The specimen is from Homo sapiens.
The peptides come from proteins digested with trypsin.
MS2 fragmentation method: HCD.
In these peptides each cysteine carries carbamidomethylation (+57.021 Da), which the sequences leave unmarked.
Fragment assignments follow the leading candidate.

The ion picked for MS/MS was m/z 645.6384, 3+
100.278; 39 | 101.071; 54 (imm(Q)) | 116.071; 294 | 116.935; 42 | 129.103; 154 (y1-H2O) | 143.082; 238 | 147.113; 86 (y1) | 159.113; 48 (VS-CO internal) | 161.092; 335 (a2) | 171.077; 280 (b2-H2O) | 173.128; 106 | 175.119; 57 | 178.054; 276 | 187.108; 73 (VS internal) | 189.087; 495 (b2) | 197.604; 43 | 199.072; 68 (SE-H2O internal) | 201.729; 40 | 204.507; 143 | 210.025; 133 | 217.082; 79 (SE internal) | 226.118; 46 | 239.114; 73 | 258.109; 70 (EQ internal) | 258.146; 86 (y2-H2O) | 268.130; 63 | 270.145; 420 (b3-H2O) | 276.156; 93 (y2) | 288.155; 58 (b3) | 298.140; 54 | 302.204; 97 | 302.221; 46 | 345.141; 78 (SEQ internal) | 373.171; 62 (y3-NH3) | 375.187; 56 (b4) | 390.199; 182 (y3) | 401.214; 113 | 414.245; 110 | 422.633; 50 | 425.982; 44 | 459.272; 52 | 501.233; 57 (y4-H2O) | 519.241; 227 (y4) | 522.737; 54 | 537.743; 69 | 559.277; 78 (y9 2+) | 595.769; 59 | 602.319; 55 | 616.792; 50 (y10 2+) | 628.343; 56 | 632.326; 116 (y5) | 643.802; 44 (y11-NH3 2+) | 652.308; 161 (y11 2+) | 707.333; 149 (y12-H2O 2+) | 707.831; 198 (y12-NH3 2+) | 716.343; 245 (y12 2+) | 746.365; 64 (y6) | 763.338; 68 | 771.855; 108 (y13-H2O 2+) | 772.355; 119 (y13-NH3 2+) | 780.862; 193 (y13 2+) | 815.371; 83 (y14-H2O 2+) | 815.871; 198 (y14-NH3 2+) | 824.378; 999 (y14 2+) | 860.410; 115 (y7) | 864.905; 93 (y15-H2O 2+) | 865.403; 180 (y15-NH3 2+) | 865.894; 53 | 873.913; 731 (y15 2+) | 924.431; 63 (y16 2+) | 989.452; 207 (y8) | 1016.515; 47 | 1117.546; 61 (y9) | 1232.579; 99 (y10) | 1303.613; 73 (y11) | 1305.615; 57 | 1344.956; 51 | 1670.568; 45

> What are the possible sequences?
STVSEQADKENNLENEK
Probability correct: 99%

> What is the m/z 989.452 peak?
That's y8 at m/z 989.452, in other words the last 8 residues (ENNLENEK), charge 1+.

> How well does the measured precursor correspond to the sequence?
With a calculated m/z of 645.6361, the error comes to +3.6 ppm.